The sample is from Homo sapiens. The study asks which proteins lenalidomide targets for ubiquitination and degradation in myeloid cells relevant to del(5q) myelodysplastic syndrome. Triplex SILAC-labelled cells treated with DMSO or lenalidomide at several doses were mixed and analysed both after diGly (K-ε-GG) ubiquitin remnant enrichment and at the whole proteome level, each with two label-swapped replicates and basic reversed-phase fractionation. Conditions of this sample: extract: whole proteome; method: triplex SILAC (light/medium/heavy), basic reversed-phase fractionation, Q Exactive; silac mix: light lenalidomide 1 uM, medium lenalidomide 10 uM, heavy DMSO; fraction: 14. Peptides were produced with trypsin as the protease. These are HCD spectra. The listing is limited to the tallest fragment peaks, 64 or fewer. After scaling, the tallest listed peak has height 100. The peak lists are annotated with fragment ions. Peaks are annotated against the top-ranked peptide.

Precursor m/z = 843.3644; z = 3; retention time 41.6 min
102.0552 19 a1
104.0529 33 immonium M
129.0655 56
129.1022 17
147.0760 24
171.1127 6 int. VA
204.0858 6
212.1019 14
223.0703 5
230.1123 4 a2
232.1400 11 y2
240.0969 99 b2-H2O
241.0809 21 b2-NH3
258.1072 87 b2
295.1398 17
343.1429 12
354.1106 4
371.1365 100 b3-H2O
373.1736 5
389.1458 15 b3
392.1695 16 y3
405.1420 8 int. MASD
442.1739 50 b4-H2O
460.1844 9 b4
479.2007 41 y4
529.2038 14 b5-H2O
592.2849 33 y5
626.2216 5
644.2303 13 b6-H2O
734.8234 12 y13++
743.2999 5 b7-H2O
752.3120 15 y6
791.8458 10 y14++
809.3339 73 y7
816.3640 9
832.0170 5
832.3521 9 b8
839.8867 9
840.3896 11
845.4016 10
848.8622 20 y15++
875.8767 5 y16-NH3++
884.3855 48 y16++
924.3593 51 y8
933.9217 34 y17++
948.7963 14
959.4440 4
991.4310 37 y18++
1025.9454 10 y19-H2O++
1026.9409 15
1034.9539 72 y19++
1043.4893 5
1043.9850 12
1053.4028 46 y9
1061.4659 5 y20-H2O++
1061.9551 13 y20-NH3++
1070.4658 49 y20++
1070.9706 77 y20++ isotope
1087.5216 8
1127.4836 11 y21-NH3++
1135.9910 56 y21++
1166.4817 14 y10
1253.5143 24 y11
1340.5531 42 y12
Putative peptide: EQMASDVANNKSSLEDGC[+57.0215]LSC[+57.0215]GR
Certainty: 99%
Modifications: carbamidomethylation on C18 and carbamidomethylation on C21
Molecular formula: C97H162N32O41S3
Calculated monoisotopic mass: 2527.0737 Da
Precursor error: -0.9 ppm
Explained intensity: 83%
Neutral mass: 2527.071 Da